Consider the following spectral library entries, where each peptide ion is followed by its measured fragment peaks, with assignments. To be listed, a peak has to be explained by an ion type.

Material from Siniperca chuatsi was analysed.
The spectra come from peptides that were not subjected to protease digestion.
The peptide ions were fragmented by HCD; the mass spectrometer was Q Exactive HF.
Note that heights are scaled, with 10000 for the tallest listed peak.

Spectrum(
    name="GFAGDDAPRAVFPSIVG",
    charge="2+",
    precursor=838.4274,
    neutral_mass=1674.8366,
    msms={
    1204.574: (10000, "b12+"),
    1057.507: (5830, "b11+"),
    205.097: (5737, "b2+"),
    175.108: (5674, "y2+"),
    120.081: (5645, "imm F"),
    177.102: (4783, "a2+"),
    298.176: (4619, "internal-PSI"),
    185.092: (4609, "internal-PS"),
    280.166: (4521, "internal-PSI-H2O"),
    167.082: (4509, "internal-PS-H2O"),
    1370.653: (3464, "b14-H2O+"),
    472.278: (3188, "y5+"),
    1176.581: (3057, "a12+"),
    397.245: (2756, "internal-PSIV"),
    1388.657: (2612, "b14+"),
    1029.514: (1925, "a11+"),
    276.133: (1923, "b3+"),
    1042.612: (1923, "y10+"),
    1501.750: (1854, "b15+"),
    270.181: (1825, "y3-H2O+"),
    213.160: (1742, "internal-IV"),
    1473.749: (1700, "a15+"),
    685.828: (1669, "b14-H2O++"),
    185.165: (1350, "internal-IV-CO"),
    602.791: (1245, "b12++"),
    651.318: (1202, "b13++"),
    201.122: (1166, "internal-SI"),
    619.345: (1157, "y6+"),
    694.835: (1145, "b14++"),
    529.256: (1060, "b11++"),
    244.092: (1031, "internal-AGD"),
    742.376: (958, "b15-H2O++"),
    157.097: (950, "y2-H2O+"),
    359.120: (889, "internal-AGDD")
}
)
Certainty: almost certain, 99%

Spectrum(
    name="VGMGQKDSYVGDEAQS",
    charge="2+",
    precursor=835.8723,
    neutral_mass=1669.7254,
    msms={
    216.098: (10000, "y2-H2O+"),
    217.082: (9365, "y2-NH3+"),
    234.109: (7012, "y2+"),
    200.103: (5981, "internal-AQ"),
    966.434: (5312, "b9+"),
    1065.504: (4639, "b10+"),
    302.098: (4224, "internal-GDE"),
    129.102: (3828, "a2+"),
    619.280: (3540, "b12++"),
    373.134: (3516, "internal-GDEA"),
    173.056: (3501, "internal-GD"),
    104.053: (2991, "imm M"),
    101.071: (2927, "imm Q"),
    201.087: (2751, "internal-EA"),
    288.116: (2576, "y3-NH3+"),
    183.076: (2522, "internal-EA-H2O"),
    245.076: (2277, "internal-DE"),
    102.055: (1990, "imm E"),
    1237.550: (1842, "b12+"),
    136.076: (1775, "imm Y"),
    473.215: (1713, "b5+"),
    305.146: (1647, "y3+"),
    311.135: (1638, "internal-EAQ-H2O"),
    948.424: (1613, "b9-H2O+"),
    1437.633: (1608, "b14+"),
    272.124: (1593, "internal-VGD"),
    316.114: (1427, "internal-DEA"),
    683.798: (1351, "b13++"),
    287.136: (1337, "y3-H2O+"),
    716.340: (1245, "b7+"),
    157.097: (1230, "b2+"),
    803.369: (1147, "b8+"),
    601.317: (1131, "b6+"),
    1366.593: (1089, "b13+"),
    401.167: (1009, "internal-VGDE"),
    1122.526: (932, "b11+"),
    329.145: (923, "internal-EAQ"),
    106.050: (903, "y1+"),
    705.308: (801, "y7+"),
    698.329: (791, "b7-H2O+"),
    938.442: (758, "a9+"),
    1047.491: (748, "b10-H2O+"),
    456.191: (696, "b5-NH3+"),
    284.087: (665, "internal-GDE-H2O"),
    675.287: (663, "b13-NH3++")
}
)
Certainty: almost certain, 99%

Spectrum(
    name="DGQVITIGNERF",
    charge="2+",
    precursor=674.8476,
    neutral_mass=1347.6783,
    msms={
    301.114: (10000, "b3+"),
    836.427: (6558, "y7+"),
    949.511: (5317, "y8+"),
    622.295: (3989, "y5+"),
    400.183: (3748, "b4+"),
    101.071: (3235, "imm Q"),
    735.379: (2029, "y6+"),
    120.081: (1854, "imm F"),
    173.056: (1849, "b2+"),
    1048.578: (1824, "y9+"),
    283.104: (1619, "b3-H2O+"),
    372.188: (869, "a4+"),
    186.087: (844, "internal-GQ"),
    322.187: (729, "y2+"),
    172.072: (706, "internal-GN"),
    596.303: (619, "b6-H2O+"),
    102.055: (609, "imm E"),
    215.139: (568, "internal-IT"),
    565.273: (493, "y4+"),
    145.061: (469, "a2+"),
    200.139: (467, "internal-QV-CO"),
    285.156: (454, "internal-GQV"),
    383.157: (405, "b4-NH3+"),
    273.119: (366, "a3+"),
    228.134: (356, "internal-QV"),
    382.172: (325, "b4-H2O+"),
    513.267: (321, "b5+"),
    414.200: (293, "internal-IGNE"),
    451.227: (267, "y3+"),
    187.144: (263, "internal-IT-CO")
}
)
Certainty: almost certain, 99%